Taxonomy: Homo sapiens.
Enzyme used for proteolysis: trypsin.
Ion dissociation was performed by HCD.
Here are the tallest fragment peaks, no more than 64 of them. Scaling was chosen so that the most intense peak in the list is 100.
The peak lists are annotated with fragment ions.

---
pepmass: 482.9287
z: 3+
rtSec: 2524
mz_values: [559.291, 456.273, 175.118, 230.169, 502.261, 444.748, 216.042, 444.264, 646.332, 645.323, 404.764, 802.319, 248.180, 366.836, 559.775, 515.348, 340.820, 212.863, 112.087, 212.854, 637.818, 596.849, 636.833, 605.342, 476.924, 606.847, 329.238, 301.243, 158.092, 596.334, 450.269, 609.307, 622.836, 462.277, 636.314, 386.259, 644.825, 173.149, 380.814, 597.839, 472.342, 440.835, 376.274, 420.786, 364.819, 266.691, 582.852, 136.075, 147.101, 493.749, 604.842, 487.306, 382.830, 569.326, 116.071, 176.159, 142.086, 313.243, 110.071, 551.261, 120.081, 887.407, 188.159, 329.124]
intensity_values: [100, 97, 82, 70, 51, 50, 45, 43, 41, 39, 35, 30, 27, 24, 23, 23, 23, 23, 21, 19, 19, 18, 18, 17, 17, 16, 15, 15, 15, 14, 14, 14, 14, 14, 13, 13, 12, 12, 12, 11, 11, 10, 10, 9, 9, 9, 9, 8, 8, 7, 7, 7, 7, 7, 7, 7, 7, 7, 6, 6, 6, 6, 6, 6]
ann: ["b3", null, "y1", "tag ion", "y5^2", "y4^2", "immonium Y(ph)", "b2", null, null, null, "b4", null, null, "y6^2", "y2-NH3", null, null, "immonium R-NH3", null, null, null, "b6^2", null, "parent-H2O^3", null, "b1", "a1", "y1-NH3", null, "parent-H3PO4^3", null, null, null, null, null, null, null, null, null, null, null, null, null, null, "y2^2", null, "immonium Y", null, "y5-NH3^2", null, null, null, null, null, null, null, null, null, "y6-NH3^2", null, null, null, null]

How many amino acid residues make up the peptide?
A total of 7 residues.

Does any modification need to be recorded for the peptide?
Yes, as follows: a TMT 6/10/11-plex tag on the N-terminus, phosphorylation on Y4 and a TMT 6/10/11-plex tag on K6.

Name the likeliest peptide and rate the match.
{"(tmt)-VDDY(ph)IK(tmt)R": "99%"}

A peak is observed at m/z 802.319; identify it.
It is b4 at m/z 802.319: the first 4 residues (VDDY), charge 1+.

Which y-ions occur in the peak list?
y1, y2, y4, y5 and y6.

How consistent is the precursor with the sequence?
Calculated m/z 482.9301 implies an error of -2.9 ppm.